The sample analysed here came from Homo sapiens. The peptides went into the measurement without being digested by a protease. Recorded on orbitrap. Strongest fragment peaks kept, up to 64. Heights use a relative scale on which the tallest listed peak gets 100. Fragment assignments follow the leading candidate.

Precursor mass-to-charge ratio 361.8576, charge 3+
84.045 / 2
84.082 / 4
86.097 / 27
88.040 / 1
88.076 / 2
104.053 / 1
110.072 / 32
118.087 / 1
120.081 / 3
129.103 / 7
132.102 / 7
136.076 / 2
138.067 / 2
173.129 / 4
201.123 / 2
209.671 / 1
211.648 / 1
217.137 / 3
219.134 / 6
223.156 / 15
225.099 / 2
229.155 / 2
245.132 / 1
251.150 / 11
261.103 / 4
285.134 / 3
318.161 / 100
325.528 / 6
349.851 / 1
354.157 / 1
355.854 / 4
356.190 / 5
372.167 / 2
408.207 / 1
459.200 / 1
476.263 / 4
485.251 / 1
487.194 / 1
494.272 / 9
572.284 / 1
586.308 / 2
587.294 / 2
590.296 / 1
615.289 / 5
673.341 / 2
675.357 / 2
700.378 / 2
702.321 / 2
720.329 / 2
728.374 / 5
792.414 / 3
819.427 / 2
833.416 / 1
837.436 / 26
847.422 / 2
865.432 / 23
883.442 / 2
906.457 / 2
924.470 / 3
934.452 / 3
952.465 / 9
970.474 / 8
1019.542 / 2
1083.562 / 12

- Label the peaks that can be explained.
  132.102: y1
219.134: y2
356.190: y3
590.296: y5
833.416: y7
251.150: b2
494.272: b4
728.374: b6
865.432: b7
952.465: b8
201.123: y2-18
485.251: y4-18
572.284: y5-18
408.207: y7-18^2
476.263: b4-18
847.422: b7-18
934.452: b8-18
223.156: a2
700.378: a6
837.436: a7
924.470: a8
355.854: parent-18^3
1083.562: parent
225.099: internal-HS
285.134: internal-FH
354.157: internal-SFH-18
372.167: internal-SFH
459.200: internal-SFHS
487.194: internal-DSFH
84.082: K-17 immonium
86.097: L/I immonium
88.040: D immonium
110.072: H immonium
120.081: F immonium

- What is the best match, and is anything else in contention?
  HIKDSFHSL (99%)

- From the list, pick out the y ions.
  y1, y2, y3, y5 and y7.

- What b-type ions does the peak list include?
  b2, b4, b6, b7 and b8.

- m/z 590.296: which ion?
  m/z 590.296 is due to y5, that is, the last 5 residues (SFHSL), charge 1+.

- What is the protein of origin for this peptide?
  Protein max (MAX, P61244), residues 38 to 46.